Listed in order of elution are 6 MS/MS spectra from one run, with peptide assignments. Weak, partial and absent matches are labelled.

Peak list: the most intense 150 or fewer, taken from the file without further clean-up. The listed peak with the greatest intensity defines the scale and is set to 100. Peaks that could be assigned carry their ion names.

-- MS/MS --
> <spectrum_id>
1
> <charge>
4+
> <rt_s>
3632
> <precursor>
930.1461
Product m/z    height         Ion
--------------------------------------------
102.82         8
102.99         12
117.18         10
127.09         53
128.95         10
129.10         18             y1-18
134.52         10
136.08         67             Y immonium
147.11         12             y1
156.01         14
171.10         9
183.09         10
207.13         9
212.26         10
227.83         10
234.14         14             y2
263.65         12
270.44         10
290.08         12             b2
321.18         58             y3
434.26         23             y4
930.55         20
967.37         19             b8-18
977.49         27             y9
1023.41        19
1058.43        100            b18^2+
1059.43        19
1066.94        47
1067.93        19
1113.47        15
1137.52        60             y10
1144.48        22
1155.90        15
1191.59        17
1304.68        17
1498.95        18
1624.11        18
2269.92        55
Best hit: EC[Carbamidomethyl]C[Carbamidomethyl]HGDLLEC[Carbamidomethyl]ADDRAELAK[Acetyl]YMC[Carbamidomethyl]ENQATISSK via the M+1 peak [good]
Calculated monoisotopic mass: 3715.5681 Da | Explained intensity: 46% | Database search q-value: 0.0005

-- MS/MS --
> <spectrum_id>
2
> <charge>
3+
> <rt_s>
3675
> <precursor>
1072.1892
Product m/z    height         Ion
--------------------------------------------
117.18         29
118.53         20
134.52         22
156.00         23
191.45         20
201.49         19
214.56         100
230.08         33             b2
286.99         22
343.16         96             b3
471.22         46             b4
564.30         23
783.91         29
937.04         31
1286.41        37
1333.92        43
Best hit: NDLQLQVQAEADGLADAEERC[Carbamidomethyl]DQLIK[Acetyl]TK via the M+1 peak [tentative]

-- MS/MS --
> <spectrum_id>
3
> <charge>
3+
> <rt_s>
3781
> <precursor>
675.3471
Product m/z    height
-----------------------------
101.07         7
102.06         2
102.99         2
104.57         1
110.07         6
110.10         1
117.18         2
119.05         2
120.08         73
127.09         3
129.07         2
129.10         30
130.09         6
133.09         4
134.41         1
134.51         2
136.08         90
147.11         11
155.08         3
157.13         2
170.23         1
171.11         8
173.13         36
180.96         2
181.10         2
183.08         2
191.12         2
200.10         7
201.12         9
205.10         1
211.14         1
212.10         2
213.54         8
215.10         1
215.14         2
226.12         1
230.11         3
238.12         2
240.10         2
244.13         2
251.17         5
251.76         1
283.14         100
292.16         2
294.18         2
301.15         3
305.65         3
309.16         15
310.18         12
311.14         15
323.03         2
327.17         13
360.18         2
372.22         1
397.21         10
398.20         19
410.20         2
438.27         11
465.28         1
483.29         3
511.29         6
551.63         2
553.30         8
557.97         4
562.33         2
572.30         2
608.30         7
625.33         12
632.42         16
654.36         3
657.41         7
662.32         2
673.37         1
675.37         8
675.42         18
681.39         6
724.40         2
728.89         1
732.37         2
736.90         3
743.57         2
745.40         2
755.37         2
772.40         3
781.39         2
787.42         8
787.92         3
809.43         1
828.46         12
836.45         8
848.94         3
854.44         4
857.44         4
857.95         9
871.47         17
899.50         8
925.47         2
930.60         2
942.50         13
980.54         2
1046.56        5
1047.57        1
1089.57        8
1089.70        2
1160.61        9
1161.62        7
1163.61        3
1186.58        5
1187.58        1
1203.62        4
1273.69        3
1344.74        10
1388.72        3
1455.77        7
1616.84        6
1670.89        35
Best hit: no peptide assigned

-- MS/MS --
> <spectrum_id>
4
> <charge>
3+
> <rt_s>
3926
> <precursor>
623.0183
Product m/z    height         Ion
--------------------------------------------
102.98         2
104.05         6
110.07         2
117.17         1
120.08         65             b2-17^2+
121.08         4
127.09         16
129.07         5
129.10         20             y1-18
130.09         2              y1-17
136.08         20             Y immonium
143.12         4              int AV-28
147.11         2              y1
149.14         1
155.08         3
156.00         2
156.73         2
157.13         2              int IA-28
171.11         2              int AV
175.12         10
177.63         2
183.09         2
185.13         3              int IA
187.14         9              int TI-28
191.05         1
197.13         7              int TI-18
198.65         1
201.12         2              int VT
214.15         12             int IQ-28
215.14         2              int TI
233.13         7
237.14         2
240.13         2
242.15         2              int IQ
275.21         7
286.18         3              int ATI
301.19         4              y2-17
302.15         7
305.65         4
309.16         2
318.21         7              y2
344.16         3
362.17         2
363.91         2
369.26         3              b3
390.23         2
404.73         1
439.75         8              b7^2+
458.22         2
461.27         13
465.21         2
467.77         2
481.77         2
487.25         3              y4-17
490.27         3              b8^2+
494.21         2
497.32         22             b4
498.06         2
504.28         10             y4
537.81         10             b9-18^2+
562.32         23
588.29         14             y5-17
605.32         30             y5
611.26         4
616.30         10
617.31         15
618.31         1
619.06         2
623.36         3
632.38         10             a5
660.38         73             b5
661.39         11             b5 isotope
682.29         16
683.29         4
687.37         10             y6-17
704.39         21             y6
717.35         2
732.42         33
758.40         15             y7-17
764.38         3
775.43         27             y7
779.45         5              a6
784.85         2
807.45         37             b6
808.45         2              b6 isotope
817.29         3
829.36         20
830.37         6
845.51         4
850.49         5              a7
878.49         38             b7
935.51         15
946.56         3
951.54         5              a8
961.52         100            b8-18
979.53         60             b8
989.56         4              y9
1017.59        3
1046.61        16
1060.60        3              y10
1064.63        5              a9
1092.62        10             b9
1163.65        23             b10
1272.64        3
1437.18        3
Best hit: RVIQYFATIAVTGEK[Carbamyl]K [good]
Calculated monoisotopic mass: 1866.0363 Da | Explained intensity: 70% | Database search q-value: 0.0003

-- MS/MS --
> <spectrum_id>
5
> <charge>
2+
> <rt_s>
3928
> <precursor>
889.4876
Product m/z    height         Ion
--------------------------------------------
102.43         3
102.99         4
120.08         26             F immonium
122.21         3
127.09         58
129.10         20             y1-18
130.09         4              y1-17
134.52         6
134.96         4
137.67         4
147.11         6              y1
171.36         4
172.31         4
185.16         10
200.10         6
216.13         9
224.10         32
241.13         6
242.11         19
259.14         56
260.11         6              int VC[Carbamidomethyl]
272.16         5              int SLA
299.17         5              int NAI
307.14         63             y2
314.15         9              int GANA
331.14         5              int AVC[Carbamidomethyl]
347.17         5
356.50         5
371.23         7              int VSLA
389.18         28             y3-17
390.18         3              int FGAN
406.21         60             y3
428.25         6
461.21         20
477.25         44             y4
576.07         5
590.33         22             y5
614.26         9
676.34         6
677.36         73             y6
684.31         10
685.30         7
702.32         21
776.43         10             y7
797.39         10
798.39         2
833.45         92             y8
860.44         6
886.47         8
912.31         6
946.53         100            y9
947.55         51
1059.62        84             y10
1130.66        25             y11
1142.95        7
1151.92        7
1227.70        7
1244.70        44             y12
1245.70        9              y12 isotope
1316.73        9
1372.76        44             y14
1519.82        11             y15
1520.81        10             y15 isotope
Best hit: SK[Acetyl]FGANAILGVSLAVC[Carbamidomethyl]K via the M+1 peak [firm]
Calculated monoisotopic mass: 1775.9604 Da | Explained intensity: 65% | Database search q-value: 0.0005

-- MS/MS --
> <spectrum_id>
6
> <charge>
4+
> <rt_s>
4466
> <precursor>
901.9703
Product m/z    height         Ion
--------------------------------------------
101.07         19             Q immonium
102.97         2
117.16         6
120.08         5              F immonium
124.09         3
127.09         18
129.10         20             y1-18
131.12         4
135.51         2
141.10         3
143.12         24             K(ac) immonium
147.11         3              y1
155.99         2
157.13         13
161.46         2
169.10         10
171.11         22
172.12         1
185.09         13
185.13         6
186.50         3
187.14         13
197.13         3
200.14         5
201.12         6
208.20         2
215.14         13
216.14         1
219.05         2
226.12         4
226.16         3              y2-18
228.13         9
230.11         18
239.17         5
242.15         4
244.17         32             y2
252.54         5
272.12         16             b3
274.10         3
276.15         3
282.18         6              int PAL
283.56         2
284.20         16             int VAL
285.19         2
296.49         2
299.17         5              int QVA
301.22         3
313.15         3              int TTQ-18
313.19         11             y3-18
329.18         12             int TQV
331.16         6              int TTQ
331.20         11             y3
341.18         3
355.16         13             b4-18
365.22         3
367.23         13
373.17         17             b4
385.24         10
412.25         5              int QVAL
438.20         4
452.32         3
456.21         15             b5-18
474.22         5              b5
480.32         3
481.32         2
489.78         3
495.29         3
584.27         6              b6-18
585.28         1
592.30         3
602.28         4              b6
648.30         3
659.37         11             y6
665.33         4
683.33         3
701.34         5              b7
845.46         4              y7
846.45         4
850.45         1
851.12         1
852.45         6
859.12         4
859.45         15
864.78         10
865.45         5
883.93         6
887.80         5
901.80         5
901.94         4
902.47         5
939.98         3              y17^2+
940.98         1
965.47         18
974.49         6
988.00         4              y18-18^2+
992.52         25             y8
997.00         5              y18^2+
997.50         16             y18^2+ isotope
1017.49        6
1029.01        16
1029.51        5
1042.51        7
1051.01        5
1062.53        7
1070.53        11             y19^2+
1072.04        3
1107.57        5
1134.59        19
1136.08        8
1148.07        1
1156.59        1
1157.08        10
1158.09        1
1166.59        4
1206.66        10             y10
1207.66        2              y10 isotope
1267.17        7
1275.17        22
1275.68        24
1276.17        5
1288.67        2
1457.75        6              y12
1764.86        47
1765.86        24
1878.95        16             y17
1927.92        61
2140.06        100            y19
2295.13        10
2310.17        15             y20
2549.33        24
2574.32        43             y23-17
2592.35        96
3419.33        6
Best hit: GDVTTQVALQPALK[Acetyl]FNGGGHINHTIFWTNLSPK via the M+1 peak [good]
Calculated monoisotopic mass: 3602.8634 Da | Explained intensity: 40% | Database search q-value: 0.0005

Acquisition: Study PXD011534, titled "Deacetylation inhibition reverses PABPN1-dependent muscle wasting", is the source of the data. Sample from Mus musculus. The sample: genotype: PABPN1 knockdown (shRNA); extract: acetyl-lysine peptide enrichment. Enzyme used for proteolysis: trypsin. Acquisition was done on Q Exactive.